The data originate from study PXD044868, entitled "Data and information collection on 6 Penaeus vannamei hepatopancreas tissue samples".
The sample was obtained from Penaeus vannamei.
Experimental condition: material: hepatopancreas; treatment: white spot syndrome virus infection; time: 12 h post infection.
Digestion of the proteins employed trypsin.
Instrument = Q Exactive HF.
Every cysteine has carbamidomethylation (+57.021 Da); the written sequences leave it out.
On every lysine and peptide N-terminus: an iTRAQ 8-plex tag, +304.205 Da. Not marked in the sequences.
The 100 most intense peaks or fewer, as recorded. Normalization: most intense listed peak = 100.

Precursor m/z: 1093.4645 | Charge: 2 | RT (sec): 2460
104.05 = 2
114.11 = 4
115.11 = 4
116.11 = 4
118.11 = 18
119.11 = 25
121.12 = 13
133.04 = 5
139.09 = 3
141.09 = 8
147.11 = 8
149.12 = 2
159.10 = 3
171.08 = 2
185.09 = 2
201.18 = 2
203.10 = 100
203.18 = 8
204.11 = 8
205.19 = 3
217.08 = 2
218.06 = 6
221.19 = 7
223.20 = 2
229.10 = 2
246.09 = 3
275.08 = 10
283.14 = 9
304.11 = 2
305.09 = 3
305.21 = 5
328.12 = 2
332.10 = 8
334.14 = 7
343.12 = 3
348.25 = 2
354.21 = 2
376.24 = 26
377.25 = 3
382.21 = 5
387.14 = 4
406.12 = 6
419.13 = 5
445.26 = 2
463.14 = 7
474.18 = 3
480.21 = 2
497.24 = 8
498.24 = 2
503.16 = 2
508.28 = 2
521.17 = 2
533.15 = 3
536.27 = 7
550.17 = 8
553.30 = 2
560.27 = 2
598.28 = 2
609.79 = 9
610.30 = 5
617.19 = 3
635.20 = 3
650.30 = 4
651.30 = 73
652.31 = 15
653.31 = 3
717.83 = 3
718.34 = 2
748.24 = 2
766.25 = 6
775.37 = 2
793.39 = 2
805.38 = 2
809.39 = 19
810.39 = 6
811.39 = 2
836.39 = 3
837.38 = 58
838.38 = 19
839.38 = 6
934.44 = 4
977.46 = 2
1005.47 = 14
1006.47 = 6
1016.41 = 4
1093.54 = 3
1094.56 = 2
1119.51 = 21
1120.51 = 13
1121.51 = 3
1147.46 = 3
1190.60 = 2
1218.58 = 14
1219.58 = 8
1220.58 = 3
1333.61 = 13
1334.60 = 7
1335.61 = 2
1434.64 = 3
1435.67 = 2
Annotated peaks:
203.10,y2
334.14,y3
376.24,b1
536.27,b2
651.30,b3
837.38,b4
934.44,b5
1005.47,b6
1119.51,b7
1218.58,b8
1333.61,b9
1434.64,b10
185.09,y2-H2O
348.25,a1
508.28,a2
809.39,a4
217.08,internal-DT
218.06,internal-GC
229.10,internal-MP
246.09,internal-NM
275.08,internal-CN
283.14,internal-PAN
305.09,internal-SGC
332.10,internal-GCN
382.21,internal-PANV
406.12,internal-CNM
419.13,internal-SGCN
463.14,internal-GCNM
497.24,internal-PANVD
598.28,internal-PANVDT
104.05,imm(M)
133.04,imm(C(cam))
114.11,reporter
115.11,reporter
116.11,reporter
118.11,reporter
119.11,reporter
121.12,reporter
204.11,y2 isotope
377.25,b1 isotope
498.24,internal-PANVD isotope
652.31,b3 isotope
653.31,b3 2nd isotope
810.39,a4 isotope
811.39,a4 2nd isotope
838.38,b4 isotope
839.38,b4 2nd isotope
1006.47,b6 isotope
1120.51,b7 isotope
1121.51,b7 2nd isotope
1219.58,b8 isotope
1220.58,b8 2nd isotope
1334.60,b9 isotope
1335.61,b9 2nd isotope
Peptide matches:
* ACDWPANVDTSGCNMPS 99%
PTMs: only the fixed ones | Elemental formula: C82[13C]7H136N25[15N]O32S3 | Precursor mass error: -1.7 ppm | Explained intensity: 80% | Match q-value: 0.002 | Residues the ladder does not order: S11-N14, P16-S17